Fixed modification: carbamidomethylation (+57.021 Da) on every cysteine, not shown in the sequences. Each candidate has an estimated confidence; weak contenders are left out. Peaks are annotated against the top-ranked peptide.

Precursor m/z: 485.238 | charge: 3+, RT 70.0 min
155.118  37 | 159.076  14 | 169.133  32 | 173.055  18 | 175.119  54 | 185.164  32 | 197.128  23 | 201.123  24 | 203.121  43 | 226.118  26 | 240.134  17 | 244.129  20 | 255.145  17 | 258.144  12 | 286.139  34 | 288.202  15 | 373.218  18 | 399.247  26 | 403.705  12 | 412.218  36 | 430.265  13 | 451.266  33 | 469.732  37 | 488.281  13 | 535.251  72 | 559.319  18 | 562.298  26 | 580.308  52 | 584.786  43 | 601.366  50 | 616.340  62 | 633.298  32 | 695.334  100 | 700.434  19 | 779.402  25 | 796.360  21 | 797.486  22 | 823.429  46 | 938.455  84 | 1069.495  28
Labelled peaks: 175.119 (y1); 288.202 (y2); 451.266 (y3); 580.308 (y4); 695.334 (y5); 823.429 (y6); 412.218 (y6++); 938.455 (y7); 469.732 (y7++); 1069.495 (y8); 535.251 (y8++); 584.786 (y9++); 173.055 (b2); 286.139 (b3); 562.298 (y4-H2O); 403.705 (y6-NH3++); 258.144 (a3); 244.129 (int(DK))
Likeliest peptide: GDIVMDKDEYIR
Conf.: almost certain, 99%
Formula: C62H100N16O22S | Bond coverage: 10 of 11 | Protein: Acetyl-CoA acetyltransferase (phbA, Q5LXA8) | Position in protein: 208-219 | Measured neutral mass: 1452.692 Da

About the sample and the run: Species in the dataset: Alteromonas macleodii and Ruegeria pomeroyi DSS-3. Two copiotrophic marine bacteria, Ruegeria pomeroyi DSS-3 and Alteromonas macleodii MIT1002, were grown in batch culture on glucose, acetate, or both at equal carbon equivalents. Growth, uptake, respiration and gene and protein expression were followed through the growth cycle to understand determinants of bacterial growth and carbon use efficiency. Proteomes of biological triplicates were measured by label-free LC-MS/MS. The digesting enzyme was trypsin. MS used: Orbitrap Fusion.